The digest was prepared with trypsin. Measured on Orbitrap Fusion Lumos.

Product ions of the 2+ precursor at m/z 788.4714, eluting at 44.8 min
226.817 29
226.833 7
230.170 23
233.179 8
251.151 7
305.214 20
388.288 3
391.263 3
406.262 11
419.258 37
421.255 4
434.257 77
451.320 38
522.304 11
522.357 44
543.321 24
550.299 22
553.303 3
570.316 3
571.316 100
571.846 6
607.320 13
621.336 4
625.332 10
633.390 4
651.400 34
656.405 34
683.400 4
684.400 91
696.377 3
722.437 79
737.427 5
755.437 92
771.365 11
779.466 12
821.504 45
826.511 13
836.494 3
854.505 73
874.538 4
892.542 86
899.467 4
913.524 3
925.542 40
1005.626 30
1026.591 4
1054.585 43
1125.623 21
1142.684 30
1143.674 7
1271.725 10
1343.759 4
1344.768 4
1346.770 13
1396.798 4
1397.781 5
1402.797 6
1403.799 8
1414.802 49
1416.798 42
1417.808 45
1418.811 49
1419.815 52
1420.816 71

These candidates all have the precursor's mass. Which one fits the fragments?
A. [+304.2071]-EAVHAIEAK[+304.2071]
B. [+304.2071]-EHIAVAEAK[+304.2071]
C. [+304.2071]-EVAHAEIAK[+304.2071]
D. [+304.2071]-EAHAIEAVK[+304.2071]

The answer is B, [+304.2071]-EHIAVAEAK[+304.2071]. How many b and y ions does each candidate match? 9 for A, 17 for B, 8 for C and 5 for D.

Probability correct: 0.99
Ions assigned:
* 451.320 = y1
* 522.357 = y2
* 651.400 = y3
* 722.437 = y4
* 821.504 = y5
* 892.542 = y6
* 1005.626 = y7
* 1142.684 = y8
* 571.846 = y8++
* 434.257 = b1
* 571.316 = b2
* 684.400 = b3
* 755.437 = b4
* 854.505 = b5
* 925.542 = b6
* 1054.585 = b7
* 1125.623 = b8
* 633.390 = y3-H2O
* 874.538 = y6-H2O
* 553.303 = b2-H2O
* 737.427 = b4-H2O
* 836.494 = b5-H2O
* 406.262 = a1
* 543.321 = a2
* 656.405 = a3
* 826.511 = a5
* 1026.591 = a7
* 779.466 = p-H2O++
* 251.151 = HI internal
* 421.255 = HIAV internal
* 305.214 = tag ion